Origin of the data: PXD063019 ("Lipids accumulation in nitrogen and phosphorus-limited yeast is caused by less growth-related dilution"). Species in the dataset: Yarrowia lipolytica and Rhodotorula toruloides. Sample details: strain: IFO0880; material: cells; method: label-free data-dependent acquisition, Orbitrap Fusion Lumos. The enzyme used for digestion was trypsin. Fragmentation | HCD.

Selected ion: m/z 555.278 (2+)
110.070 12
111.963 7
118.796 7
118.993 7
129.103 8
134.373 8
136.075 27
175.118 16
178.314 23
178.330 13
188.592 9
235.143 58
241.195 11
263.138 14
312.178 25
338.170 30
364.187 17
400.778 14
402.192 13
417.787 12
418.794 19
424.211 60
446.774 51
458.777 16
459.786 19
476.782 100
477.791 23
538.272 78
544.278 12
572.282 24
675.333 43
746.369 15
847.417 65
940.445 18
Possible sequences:
* YVTAHPEHR, very high
PTMs: none
Share of listed intensity explained: 55%
Backbone bonds with an ion: 6 of 8
Protein: Wbp11/ELF5/Saf1 N-terminal domain-containing protein (FGENESH: predicted gene_1.495, A0A0K3C4R6)
Measured neutral mass: 1108.541 Da
Specificity: one end was not made by the enzyme
Fragment ions: 175.118 y1, 312.178 y2, 538.272 y4, 675.333 y5, 338.170 y5²⁺, 746.369 y6, 847.417 y7, 424.211 y7²⁺, 263.138 b2, 364.187 b3, 572.282 b5, 235.143 a2, 110.070 immonium H, 136.075 immonium Y